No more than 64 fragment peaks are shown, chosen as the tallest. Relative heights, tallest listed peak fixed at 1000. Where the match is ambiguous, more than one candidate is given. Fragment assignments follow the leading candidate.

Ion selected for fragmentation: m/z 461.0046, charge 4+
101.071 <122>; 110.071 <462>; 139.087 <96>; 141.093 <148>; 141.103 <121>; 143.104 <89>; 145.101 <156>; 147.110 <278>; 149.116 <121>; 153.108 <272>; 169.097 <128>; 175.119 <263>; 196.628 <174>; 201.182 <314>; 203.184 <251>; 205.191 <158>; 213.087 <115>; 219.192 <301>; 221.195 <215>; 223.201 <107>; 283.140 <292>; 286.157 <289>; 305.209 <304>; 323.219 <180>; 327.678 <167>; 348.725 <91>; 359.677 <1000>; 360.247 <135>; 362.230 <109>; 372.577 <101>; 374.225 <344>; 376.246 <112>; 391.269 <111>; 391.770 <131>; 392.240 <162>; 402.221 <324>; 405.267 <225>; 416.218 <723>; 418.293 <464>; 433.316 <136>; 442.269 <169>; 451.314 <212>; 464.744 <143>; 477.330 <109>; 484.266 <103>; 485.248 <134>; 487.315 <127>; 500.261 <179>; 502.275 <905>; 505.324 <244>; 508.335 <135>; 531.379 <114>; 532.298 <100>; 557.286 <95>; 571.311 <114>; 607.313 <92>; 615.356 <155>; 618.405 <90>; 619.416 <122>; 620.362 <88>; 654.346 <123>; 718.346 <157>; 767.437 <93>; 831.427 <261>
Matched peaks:
Imm-Q: 101.071
Imm-H: 110.071
y1+: 175.119
int(PAN): 283.140
b2++: 286.157
tag ion: 305.209
b3++: 359.677
b4++: 416.218
b1+: 442.269
b5++: 464.744
y4-NH3+: 485.248
b6++: 500.261
y4+: 502.275
b7++: 557.286
b2+: 571.311
y5+: 615.356
b3-CH4SO+: 654.346
b3+: 718.346
b4+: 831.427
First choice: [iTRAQ8plex]-HEM[Oxidation]LPANLIQAQR
Posterior probability: 99%
Runners-up: none close
Modified residues: an iTRAQ 8-plex tag on the N-terminus and oxidation on M3
Monoisotopic mass: 1839.9932 Da
Mass error: -2.1 ppm
Backbone bonds with an ion: 10 of 12
Measured neutral mass: 1839.989 Da

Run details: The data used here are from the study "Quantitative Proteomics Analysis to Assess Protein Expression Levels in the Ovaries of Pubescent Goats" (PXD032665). The specimen is from Capra hircus. Sample details: strain: Anhui white goat; material: ovary; itraq mix: prepubertal and pubertal ovaries. Proteins were digested with trypsin. The peptides were measured on Q Exactive HF.